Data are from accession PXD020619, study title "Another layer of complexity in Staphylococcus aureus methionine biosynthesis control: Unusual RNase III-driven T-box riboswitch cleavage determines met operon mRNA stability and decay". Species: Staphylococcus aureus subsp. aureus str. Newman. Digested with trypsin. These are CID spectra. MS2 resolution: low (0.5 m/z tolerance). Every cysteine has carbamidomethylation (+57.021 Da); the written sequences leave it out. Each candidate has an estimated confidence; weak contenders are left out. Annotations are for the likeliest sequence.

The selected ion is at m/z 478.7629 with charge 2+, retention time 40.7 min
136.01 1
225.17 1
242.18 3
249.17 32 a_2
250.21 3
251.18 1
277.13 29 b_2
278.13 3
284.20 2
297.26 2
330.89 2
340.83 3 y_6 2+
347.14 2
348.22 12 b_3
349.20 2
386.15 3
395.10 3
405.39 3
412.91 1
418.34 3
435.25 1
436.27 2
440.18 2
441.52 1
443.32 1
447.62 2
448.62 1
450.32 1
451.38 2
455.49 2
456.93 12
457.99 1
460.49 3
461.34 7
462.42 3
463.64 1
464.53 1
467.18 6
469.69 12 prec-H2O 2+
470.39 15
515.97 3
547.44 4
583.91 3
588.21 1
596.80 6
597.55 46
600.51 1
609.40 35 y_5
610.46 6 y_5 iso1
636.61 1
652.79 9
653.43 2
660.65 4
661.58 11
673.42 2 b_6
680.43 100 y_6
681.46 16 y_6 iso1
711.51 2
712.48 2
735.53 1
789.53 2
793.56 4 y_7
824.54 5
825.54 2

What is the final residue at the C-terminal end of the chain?
K (lysine).

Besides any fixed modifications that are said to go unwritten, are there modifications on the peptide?
Yes, record a heavy SILAC label on K8.

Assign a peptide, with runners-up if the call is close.
YLAPVEEK[+8.0142], probability 0.95

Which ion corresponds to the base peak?
The signal at m/z 680.43 is annotated y_6: the last 6 residues (APVEEK), charge 1+.

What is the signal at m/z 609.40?
Peak m/z 609.40 -> y_5: the last 5 residues (PVEEK), charge 1+.

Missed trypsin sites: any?
No missed cleavages.